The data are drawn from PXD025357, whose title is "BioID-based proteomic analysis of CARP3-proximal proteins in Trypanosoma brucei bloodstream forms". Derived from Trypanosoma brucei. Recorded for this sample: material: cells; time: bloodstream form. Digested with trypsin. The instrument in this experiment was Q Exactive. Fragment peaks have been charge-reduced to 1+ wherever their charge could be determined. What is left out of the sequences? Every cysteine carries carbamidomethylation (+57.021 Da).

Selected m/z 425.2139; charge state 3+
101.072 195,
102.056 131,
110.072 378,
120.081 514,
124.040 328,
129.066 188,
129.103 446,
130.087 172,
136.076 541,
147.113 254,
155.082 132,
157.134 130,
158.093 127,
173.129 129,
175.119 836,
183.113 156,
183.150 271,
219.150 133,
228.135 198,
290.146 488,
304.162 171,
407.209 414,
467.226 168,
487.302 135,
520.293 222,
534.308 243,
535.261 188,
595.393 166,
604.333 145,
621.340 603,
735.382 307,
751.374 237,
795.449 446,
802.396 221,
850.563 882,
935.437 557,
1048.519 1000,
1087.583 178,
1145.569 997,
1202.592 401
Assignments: 175.12 -> y1 +R, 290.15 -> y2 +D, 935.44 -> y7, 1048.52 -> y8 +L, 1145.57 -> y9 +P, 1202.59 -> y10 +G, 129.07 -> b2 +AG, 158.09 -> y1-NH3, 101.07 -> a2, 136.08 -> Y immonium
Best candidate: AGPLNYRPDDR 99%
Modified residues: none
Monoisotopic mass: 1272.6211 Da
Precursor error: -1.0 ppm
Explained intensity: 40%
Bond coverage: 6 of 10
Neutral mass: 1272.620 Da